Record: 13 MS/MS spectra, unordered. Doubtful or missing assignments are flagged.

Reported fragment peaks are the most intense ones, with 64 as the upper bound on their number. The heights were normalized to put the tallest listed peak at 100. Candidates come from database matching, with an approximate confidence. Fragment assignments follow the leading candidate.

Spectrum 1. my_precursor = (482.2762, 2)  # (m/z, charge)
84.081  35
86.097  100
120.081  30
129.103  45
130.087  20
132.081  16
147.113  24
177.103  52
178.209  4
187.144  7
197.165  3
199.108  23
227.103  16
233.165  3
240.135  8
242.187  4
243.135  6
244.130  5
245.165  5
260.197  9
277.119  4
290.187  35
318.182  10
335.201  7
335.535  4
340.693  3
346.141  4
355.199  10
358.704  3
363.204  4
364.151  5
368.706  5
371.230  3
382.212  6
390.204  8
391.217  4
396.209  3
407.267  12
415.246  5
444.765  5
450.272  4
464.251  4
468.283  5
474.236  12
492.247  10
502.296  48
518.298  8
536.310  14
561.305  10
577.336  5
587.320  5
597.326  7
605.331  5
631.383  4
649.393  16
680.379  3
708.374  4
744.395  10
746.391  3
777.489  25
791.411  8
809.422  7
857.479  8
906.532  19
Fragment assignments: no assignments
Peptide call: no confident match

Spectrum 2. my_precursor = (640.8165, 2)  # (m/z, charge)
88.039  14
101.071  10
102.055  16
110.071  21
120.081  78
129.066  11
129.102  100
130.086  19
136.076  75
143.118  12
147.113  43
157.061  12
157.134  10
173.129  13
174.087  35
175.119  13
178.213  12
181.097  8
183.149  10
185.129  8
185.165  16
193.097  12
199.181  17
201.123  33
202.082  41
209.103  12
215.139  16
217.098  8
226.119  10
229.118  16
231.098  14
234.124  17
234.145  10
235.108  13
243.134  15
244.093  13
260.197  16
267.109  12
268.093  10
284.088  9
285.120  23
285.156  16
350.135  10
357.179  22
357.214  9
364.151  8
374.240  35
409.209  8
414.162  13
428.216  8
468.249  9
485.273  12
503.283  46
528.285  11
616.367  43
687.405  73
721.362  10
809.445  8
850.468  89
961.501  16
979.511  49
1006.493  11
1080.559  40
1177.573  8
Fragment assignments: no assignments
Peptide call: no confident match

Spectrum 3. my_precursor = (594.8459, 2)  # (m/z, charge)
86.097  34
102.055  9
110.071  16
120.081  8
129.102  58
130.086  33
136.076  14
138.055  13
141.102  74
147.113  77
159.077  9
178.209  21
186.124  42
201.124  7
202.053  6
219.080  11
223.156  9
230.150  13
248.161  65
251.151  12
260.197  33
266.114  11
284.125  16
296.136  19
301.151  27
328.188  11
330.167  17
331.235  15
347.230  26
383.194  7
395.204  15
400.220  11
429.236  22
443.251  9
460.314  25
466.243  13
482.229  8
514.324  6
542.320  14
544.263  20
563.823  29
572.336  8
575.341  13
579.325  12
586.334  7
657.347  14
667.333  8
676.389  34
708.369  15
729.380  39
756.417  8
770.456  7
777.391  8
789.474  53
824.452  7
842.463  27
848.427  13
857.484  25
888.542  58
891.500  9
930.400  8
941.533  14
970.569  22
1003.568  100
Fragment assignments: no assignments
Peptide call: no peptide assigned

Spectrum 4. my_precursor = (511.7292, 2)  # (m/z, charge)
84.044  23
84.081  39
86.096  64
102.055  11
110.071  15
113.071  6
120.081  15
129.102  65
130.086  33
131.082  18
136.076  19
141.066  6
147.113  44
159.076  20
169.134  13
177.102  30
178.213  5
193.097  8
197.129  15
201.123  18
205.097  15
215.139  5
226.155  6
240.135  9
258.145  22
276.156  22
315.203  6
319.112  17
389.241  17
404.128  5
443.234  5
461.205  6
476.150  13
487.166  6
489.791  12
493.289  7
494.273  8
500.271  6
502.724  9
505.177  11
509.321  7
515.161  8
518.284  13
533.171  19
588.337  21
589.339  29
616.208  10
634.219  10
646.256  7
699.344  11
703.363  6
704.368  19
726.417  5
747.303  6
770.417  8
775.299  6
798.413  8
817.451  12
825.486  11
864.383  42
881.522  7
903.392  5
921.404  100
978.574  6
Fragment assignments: 129.10: y1-H2O, 86.10: L/I immonium, 147.11: y1, 84.08: K-NH3 immonium, 130.09: y1-NH3, 84.04: E-H2O immonium, 258.15: b2, 136.08: Y immonium, 120.08: F immonium, 518.28: b4, 505.18: y3, 102.06: E immonium, 240.14: b2-H2O, 502.72: p-H2O(2+), 487.17: y3-H2O, 500.27: b4-H2O
Peptide call: KEFIY[+79.9663]N[+0.9840]K, probability 90%
Stretches of unproven order: K1-E2, F3-I4, Y5-N6

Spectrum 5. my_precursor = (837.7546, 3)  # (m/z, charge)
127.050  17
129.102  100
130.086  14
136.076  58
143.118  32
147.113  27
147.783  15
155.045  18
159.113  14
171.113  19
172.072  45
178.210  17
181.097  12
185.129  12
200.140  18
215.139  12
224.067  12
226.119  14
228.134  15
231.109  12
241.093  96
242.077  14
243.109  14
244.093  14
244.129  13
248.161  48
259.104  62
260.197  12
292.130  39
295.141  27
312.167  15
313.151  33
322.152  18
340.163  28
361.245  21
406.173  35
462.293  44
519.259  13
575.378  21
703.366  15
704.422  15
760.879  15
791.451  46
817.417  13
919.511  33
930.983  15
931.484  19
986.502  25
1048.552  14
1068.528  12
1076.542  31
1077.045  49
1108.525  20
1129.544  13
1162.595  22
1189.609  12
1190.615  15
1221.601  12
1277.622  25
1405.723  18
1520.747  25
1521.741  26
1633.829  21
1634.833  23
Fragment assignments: no assignments
Peptide call: not identified

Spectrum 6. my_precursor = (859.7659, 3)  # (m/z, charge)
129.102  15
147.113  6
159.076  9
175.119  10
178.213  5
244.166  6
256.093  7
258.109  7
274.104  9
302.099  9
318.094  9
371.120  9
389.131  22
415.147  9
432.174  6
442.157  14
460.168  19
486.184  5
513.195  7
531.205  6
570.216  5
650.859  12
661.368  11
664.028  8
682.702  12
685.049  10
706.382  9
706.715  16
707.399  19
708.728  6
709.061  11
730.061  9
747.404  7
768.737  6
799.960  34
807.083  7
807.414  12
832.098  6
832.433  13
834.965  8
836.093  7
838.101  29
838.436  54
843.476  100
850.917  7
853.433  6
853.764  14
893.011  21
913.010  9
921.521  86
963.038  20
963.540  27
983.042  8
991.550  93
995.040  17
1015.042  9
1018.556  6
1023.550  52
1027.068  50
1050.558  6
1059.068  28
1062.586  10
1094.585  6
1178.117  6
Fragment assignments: 843.48: y16(2+), 991.55: y20-CH4SO(2+), 921.52: y18(2+), 838.44: p-CH4SO(3+) iso1, 1023.55: y20(2+), 1027.07: y21-CH4SO(2+), 799.96: y15(2+), 838.10: p-CH4SO(3+), 1059.07: y21(2+), 963.54: y19-CH4SO(2+) iso1, 389.13: b4, 893.01: y17(2+), 963.04: y19-CH4SO(2+), 460.17: b5, 707.40: y13(2+), 995.04: y19(2+), 442.16: b5-H2O, 853.76: p-NH3(3+), 650.86: y12(2+), 661.37: y6, 175.12: y1, 1062.59: y22-CH4SO(2+), 159.08: b2, 913.01: y18-NH3(2+), 371.12: b4-H2O, 318.09: int. SDD, 274.10: b3, 302.10: int. DDA, 834.97: y16-NH3(2+), 256.09: b3-H2O, 258.11: int. DAA, 513.20: b6-H2O, 432.17: a5, 1050.56: y21-NH3(2+), 531.21: b6, 1094.59: y22(2+), 853.43: p-H2O(3+), 570.22: b7-H2O
Peptide call: ASDDAAGM[+15.9949]GVSGKINAQIRGLSQASR via the M+1 peak, probability 99%
Stretches of unproven order: A1-S2, G12-K13, N15-G20, L21-S25

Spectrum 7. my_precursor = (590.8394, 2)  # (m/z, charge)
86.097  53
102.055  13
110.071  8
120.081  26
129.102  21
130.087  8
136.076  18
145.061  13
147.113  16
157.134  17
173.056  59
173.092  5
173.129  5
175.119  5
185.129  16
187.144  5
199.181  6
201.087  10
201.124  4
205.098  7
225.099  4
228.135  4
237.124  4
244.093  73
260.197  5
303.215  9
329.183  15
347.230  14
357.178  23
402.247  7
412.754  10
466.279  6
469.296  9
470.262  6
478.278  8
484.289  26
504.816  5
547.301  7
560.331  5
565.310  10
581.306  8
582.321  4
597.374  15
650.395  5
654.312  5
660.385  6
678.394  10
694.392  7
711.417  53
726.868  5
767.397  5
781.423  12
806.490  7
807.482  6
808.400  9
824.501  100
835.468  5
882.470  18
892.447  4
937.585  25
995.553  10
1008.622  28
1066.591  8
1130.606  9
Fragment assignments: 824.50: y7, 86.10: L/I immonium, 711.42: y6, 1008.62: y9, 484.29: y4, 937.59: y8, 129.10: y1-H2O, 157.13: int. AI-CO, 185.13: int. AI, 147.11: y1, 597.37: y5, 347.23: y3, 102.06: E immonium, 412.75: y7(2+), 469.30: y8(2+), 110.07: H immonium, 478.28: int. LNIH, 130.09: y1-NH3, 806.49: y7-H2O, 694.39: y6-NH3, 807.48: y7-NH3, 466.28: y4-H2O, 173.13: int. SL-CO, 260.20: y2, 504.82: y9(2+), 228.14: int. LN, 201.12: int. SL, 225.10: int. HS
Peptide call: [+42.0106]-EAILNIHSLK via the M+1 peak, probability 99%
Stretches of unproven order: none

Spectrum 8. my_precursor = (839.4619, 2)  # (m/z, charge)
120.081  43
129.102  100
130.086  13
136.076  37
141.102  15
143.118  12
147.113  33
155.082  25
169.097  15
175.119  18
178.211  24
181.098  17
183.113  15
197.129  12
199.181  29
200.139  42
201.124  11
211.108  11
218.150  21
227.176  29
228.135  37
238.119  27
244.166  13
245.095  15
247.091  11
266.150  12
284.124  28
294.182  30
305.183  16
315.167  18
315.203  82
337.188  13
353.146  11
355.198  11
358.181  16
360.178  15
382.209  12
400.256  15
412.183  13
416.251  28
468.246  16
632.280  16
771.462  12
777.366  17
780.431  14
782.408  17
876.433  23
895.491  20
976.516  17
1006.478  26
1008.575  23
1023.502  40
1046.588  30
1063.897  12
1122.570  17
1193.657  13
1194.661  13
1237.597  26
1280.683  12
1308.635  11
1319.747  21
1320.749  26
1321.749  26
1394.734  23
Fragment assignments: 129.10: y1-H2O, 315.20: y3, 120.08: F immonium, 200.14: y2-H2O, 147.11: y1, 1046.59: y10, 416.25: y4, 1394.73: y13, 218.15: y2, 315.17: int. INS, 468.25: b4-NH3, 1194.66: y11 iso1, 130.09: y1-NH3, 1193.66: y11, 771.46: y7, 143.12: a1, 1280.68: y12, 201.12: y2-NH3
Peptide call: [+42.0106]-KINSFGAFIELTPAK, probability 99%
Stretches of unproven order: K1-I2, G6-F8, I9-L11

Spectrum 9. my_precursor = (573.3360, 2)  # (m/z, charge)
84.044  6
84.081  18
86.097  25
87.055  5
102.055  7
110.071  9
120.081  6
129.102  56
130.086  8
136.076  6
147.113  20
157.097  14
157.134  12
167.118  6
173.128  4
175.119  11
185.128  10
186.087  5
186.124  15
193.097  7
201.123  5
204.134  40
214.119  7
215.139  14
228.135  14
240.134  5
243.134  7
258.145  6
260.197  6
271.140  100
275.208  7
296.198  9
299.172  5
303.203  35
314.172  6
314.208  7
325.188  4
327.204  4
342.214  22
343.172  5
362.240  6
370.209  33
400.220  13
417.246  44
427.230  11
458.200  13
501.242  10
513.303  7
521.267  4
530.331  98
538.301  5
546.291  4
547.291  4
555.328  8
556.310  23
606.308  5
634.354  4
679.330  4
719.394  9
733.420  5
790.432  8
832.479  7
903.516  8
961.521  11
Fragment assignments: no assignments
Peptide call: unidentified

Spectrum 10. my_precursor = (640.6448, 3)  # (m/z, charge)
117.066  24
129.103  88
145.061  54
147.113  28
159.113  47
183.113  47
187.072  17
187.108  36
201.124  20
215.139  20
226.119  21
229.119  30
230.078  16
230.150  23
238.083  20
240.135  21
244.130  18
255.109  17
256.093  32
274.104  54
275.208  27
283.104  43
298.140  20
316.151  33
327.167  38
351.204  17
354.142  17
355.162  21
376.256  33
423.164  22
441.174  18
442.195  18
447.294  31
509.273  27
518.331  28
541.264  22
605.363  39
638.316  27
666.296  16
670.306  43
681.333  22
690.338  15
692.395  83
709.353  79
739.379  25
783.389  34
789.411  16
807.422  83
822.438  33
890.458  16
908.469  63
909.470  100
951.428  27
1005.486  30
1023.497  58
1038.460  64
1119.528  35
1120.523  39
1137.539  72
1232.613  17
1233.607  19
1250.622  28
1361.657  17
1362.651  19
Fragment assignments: no assignments
Peptide call: no confident match

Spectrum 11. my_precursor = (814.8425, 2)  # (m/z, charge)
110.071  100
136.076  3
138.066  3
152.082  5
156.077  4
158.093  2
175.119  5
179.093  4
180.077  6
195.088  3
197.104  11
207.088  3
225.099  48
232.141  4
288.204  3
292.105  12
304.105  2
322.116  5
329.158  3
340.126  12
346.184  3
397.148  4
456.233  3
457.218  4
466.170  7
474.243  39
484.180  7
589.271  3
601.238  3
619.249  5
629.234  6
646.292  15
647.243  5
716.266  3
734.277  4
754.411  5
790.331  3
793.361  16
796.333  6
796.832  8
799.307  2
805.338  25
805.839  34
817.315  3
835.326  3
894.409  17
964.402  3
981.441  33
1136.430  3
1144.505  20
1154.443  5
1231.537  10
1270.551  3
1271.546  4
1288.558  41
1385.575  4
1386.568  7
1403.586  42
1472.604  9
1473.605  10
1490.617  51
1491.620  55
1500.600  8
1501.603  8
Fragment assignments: no assignments
Peptide call: none found

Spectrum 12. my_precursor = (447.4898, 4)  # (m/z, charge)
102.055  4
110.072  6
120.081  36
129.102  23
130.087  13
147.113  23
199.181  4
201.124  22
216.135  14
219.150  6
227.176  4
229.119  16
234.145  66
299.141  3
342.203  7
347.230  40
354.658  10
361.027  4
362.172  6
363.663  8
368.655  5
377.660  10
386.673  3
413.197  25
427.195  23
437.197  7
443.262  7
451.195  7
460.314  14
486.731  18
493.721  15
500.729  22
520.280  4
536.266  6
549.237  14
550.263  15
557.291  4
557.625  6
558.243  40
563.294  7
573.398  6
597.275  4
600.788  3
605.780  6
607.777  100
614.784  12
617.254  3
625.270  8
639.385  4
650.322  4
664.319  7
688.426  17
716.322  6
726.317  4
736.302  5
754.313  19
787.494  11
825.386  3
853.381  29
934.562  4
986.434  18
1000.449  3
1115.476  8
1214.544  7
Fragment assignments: no assignments
Peptide call: unidentified

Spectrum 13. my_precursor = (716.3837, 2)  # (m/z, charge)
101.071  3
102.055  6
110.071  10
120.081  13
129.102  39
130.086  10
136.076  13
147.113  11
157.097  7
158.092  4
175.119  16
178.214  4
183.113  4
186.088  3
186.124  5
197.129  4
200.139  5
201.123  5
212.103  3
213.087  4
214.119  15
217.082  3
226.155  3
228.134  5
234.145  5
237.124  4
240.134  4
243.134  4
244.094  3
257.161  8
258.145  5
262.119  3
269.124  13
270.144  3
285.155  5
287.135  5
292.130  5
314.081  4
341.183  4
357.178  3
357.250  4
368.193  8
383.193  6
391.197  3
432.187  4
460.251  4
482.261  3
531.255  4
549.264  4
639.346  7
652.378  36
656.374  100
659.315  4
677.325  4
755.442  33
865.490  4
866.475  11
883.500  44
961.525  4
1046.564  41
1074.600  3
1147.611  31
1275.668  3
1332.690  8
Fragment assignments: no assignments
Peptide call: no peptide assigned

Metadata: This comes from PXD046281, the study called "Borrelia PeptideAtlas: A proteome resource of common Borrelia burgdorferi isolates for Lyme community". This sample is of Borreliella burgdorferi origin. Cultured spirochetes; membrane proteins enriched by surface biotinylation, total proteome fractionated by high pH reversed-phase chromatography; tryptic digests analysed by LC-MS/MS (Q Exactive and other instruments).